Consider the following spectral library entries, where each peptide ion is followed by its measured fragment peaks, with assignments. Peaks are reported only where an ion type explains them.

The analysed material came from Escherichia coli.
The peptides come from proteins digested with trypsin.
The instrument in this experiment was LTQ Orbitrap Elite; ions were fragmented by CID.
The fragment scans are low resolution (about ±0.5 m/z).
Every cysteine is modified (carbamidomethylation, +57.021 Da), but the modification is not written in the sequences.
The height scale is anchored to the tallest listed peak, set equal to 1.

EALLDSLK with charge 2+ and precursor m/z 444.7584
ion at 146.97, 0.07 = y1 / ion at 172.94, 0.02 = a2 / ion at 200.92, 0.03 = b2 / ion at 260.25, 0.06 = y2 / ion at 295.99, 0.15 = b3-H2O / ion at 314.06, 0.03 = b3
ion at 344.64, 0.10 = y6++ / ion at 347.14, 0.30 = y3 / ion at 399.20, 0.03 = a4 / ion at 409.14, 0.58 = b4-H2O / ion at 410.22, 0.03 = b4-H2O isotope / ion at 427.16, 0.30 = b4
ion at 428.08, 0.04 = b4 isotope / ion at 435.75, 0.60 = precursor-H2O++ / ion at 462.16, 1.00 = y4 / ion at 463.13, 0.08 = y4 isotope / ion at 524.16, 0.15 = b5-H2O / ion at 575.28, 0.26 = y5
ion at 576.37, 0.03 = y5 isotope / ion at 688.28, 0.05 = y6 / ion at 724.25, 0.03 = b7-H2O
ID confidence: 0.99

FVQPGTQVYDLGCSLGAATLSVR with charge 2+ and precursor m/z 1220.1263
ion at 361.24, 0.06 = y3 / ion at 474.35, 0.05 = y4 / ion at 575.25, 0.13 = y5 / ion at 646.28, 0.17 = y6 / ion at 717.39, 0.05 = y7 / ion at 774.35, 0.31 = y8
ion at 775.33, 0.13 = y8 isotope / ion at 857.38, 0.08 = b8 / ion at 887.49, 0.08 = y9 / ion at 974.41, 0.14 = y10 / ion at 975.38, 0.06 = y10 isotope / ion at 1020.54, 0.09 = b9
ion at 1024.38, 0.11 = y20-H2O++ or y20-NH3++ / ion at 1033.18, 1.00 = y20++ / ion at 1088.20, 0.13 = y21-H2O++ / ion at 1097.06, 0.11 = y21++ / ion at 1134.48, 0.09 = y11 / ion at 1135.51, 0.12 = b10
ion at 1191.53, 0.34 = y12 / ion at 1192.51, 0.24 = y12 isotope / ion at 1248.46, 0.06 = b11 / ion at 1304.56, 0.21 = y13 / ion at 1305.58, 0.15 = b12 / ion at 1306.69, 0.07 = b12 isotope
ion at 1419.59, 0.24 = y14 / ion at 1420.65, 0.12 = y14 isotope / ion at 1465.52, 0.04 = b13 / ion at 1582.59, 0.30 = y15 / ion at 1583.63, 0.18 = y15 isotope / ion at 1681.70, 0.13 = y16
ion at 1682.63, 0.06 = y16 isotope / ion at 1809.81, 0.07 = y17 / ion at 1864.76, 0.05 = b18 / ion at 1865.65, 0.04 = b18 isotope
ID confidence: 0.99

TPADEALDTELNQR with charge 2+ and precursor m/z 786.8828
ion at 270.01, 0.08 = b3 / ion at 385.00, 0.18 = b4 / ion at 417.07, 0.35 = y3 / ion at 496.13, 0.11 = b5-H2O / ion at 514.17, 0.23 = b5 / ion at 530.19, 0.40 = y4
ion at 567.13, 0.21 = b6-H2O / ion at 585.07, 0.25 = b6 / ion at 659.25, 0.30 = y5 / ion at 698.20, 0.26 = b7 / ion at 699.18, 0.11 = b7 isotope / ion at 736.41, 0.15 = y13++
ion at 760.27, 0.67 = y6 / ion at 761.26, 0.27 = y6 isotope / ion at 778.07, 0.61 = precursor-H2O++ / ion at 813.20, 0.39 = b8 / ion at 814.21, 0.12 = b8 isotope / ion at 875.26, 1.00 = y7
ion at 876.27, 0.46 = y7 isotope / ion at 896.28, 0.11 = b9-H2O / ion at 988.31, 0.74 = y8 / ion at 989.37, 0.37 = y8 isotope / ion at 1043.25, 0.11 = b10 / ion at 1059.37, 0.42 = y9
ion at 1060.36, 0.29 = y9 isotope / ion at 1156.45, 0.13 = b11 / ion at 1188.36, 0.20 = y10 / ion at 1189.51, 0.12 = y10 isotope / ion at 1303.44, 0.21 = y11 / ion at 1304.41, 0.10 = y11 isotope
ion at 1374.48, 0.11 = y12
ID confidence: 0.99

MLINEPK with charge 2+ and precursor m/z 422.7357
ion at 216.96, 0.62 = a2 / ion at 244.02, 0.09 = y2 / ion at 244.99, 0.46 = b2 / ion at 358.05, 0.09 = b3 / ion at 413.91, 0.35 = precursor-H2O++ / ion at 487.18, 0.19 = y4
ion at 600.20, 1.00 = y5 / ion at 713.26, 0.24 = y6
ID confidence: 0.95

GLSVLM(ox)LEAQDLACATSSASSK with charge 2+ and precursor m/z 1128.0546
ion at 479.28, 0.08 = y5 / ion at 566.10, 0.27 = y6 / ion at 667.18, 0.32 = y7 / ion at 712.32, 0.09 = b7-H2O / ion at 730.41, 0.13 = b7 / ion at 738.23, 0.35 = y8
ion at 841.43, 0.11 = b8-H2O / ion at 859.26, 0.19 = b8 / ion at 898.25, 0.90 = y9 / ion at 899.13, 0.12 = y9 isotope / ion at 912.43, 0.12 = b9-H2O / ion at 930.34, 0.14 = b9
ion at 969.30, 0.73 = y10 / ion at 970.24, 0.14 = y10 isotope / ion at 1058.39, 0.16 = b10 / ion at 1082.47, 0.39 = y11 / ion at 1173.47, 0.29 = b11 / ion at 1197.43, 0.71 = y12
ion at 1308.48, 0.09 = y13-NH3 / ion at 1325.43, 0.50 = y13 / ion at 1326.47, 0.13 = y13 isotope / ion at 1339.49, 0.14 = b13-H2O / ion at 1357.65, 0.34 = b13 / ion at 1396.55, 1.00 = y14
ion at 1397.60, 0.22 = y14 isotope / ion at 1507.52, 0.09 = y15-H2O / ion at 1517.56, 0.15 = b14 / ion at 1525.51, 0.50 = y15 / ion at 1526.68, 0.14 = y15 isotope / ion at 1588.66, 0.30 = b15
ion at 1638.48, 0.25 = y16 / ion at 1639.57, 0.15 = y16 isotope / ion at 1689.68, 0.17 = b16 / ion at 1785.56, 0.15 = y17
ID confidence: 0.99